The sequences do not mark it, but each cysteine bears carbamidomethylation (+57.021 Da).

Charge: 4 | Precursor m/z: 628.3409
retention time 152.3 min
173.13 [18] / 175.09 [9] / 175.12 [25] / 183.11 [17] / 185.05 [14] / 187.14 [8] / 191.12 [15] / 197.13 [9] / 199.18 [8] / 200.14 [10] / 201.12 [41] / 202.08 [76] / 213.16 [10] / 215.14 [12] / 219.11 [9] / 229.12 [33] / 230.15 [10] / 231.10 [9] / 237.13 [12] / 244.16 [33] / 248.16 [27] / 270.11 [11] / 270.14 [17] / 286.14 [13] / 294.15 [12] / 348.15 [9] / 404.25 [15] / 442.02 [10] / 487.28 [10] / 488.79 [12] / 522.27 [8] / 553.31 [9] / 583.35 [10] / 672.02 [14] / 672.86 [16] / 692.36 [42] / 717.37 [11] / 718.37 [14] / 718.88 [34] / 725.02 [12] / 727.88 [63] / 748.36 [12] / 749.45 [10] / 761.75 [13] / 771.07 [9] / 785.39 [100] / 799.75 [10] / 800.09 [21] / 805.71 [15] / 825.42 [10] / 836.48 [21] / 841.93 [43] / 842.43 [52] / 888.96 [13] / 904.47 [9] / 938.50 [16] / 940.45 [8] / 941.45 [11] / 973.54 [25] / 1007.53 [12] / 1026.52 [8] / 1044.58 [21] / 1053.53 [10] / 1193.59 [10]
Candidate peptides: {"IDLGVHVDGFISNVAHSFVVGVTK": 0.99}
Mods: none; Molecular formula: C115H180N30O33; Precursor mass error: +0.6 ppm; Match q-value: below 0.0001; Stretches of unproven order: L3-H6, D8-F10, S12-V14, F18-V20, G21-V22, T23-K24
Ions assigned:
201.12	a2
229.12	b2
230.15	y2-18
248.16	y2
286.14	internal DLG
294.15	internal GVH
404.25	y4
487.28	y9^2+
672.86	y13^2+
749.45	y7
799.75	y23^3+
800.09	y23^3+ isotope
836.48	y8
888.96	y17^2+
938.50	y18^2+
973.54	y9
1044.58	y10
1053.53	b10

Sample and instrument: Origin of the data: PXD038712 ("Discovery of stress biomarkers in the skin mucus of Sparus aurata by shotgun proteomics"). Taxon: Sparus aurata. Recorded for this sample: material: skin mucus; treatment: hypoxia. The enzyme used for digestion was trypsin. For these measurements the instrument was Q Exactive.